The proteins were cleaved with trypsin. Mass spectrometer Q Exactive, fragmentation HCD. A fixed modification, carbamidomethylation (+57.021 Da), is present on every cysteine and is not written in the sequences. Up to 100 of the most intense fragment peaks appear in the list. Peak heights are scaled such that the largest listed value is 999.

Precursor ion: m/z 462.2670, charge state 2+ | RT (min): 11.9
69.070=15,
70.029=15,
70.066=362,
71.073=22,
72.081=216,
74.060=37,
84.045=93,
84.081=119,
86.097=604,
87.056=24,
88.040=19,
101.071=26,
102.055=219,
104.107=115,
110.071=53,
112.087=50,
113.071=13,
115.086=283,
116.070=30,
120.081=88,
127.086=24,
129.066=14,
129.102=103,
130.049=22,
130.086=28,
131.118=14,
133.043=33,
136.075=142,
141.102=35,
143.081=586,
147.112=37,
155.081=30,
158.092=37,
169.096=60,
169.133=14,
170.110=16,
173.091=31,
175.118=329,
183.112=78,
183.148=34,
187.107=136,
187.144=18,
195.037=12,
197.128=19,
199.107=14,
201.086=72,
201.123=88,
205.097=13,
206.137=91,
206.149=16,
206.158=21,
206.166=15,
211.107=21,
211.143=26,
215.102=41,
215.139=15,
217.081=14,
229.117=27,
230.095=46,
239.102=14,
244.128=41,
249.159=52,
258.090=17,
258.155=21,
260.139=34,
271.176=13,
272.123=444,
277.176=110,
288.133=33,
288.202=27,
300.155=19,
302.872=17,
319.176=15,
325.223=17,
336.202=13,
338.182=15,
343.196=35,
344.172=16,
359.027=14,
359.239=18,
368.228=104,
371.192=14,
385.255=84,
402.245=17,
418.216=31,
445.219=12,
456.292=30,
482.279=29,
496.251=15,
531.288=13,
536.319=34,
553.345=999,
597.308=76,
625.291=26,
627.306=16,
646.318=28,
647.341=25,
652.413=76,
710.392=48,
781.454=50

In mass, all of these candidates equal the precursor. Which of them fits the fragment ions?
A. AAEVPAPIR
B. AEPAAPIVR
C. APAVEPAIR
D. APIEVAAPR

A
How many b and y ions match? 11 for A, 2 for B, 5 for C and 2 for D.

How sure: very strong
Fragment matches: imm(P) = 70.066 | imm(V) = 72.081 | imm(E-H2O) = 84.045 | imm(L/I) = 86.097 | imm(E) = 102.055 | imm(R-NH3) = 112.087 | a2 = 115.086 | int PA-CO = 141.102 | b2 = 143.081 | y1-NH3 = 158.092 | int PA = 169.096 | int VP-CO = 169.133 | int AE-CO = 173.091 | y1 = 175.118 | int PI-CO = 183.148 | int VP = 197.128 | int AE = 201.086 | int EV-CO = 201.123 | int EV-H2O = 211.107 | int PI = 211.143 | int EV = 229.117 | a3 = 244.128 | y2-NH3 = 271.176 | b3 = 272.123 | y5²⁺ = 277.176 | y2 = 288.202 | int AEV = 300.155 | a4 = 343.196 | y3-NH3 = 368.228 | b4 = 371.192 | y3 = 385.255 | y4 = 456.292 | y5-NH3 = 536.319 | y5 = 553.345 | y6 = 652.413 | y7 = 781.454